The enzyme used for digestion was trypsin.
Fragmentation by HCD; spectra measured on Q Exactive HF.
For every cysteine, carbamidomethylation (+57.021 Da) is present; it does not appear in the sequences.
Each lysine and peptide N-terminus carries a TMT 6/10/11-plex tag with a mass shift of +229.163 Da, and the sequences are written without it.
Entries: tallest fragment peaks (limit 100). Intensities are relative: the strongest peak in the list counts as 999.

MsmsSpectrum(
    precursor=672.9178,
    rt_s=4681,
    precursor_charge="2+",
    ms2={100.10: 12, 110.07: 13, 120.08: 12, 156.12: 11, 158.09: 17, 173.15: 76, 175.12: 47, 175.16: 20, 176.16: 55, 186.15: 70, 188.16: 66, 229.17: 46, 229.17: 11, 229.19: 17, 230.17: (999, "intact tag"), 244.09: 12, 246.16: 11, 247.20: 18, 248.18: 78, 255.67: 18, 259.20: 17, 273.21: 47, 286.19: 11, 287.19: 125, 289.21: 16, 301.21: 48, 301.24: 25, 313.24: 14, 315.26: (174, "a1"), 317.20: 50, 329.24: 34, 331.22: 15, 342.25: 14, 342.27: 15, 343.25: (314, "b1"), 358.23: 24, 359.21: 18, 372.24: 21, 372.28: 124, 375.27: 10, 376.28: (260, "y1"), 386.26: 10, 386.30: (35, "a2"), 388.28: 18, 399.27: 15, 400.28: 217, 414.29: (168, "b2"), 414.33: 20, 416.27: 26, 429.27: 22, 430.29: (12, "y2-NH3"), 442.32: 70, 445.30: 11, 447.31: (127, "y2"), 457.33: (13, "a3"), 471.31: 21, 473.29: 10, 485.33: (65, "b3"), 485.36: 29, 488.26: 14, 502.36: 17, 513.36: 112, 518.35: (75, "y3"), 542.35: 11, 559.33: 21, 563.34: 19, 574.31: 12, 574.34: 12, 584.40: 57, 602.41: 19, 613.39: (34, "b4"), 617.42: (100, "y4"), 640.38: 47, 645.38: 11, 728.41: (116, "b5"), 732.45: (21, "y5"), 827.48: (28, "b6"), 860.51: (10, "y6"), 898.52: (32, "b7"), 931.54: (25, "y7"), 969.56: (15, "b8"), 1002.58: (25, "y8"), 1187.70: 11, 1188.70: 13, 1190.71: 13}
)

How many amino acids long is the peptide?
9 residues in total.

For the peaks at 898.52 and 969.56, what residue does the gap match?
Spacing 71.04 -> alanine (A), residue mass 71.04.

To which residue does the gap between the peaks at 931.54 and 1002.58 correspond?
Difference 71.04, in line with alanine (A) (residue mass 71.04).

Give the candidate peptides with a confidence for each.
1. LAAQDVAAK (high)

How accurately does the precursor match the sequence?
The calculated m/z is 672.9162, so the error is +2.4 ppm.

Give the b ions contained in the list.
b1, b2, b3, b4, b5, b6, b7 and b8.

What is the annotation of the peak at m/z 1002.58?
Peak m/z 1002.58 -> y8: the last 8 residues (AAQDVAAK), charge 1+.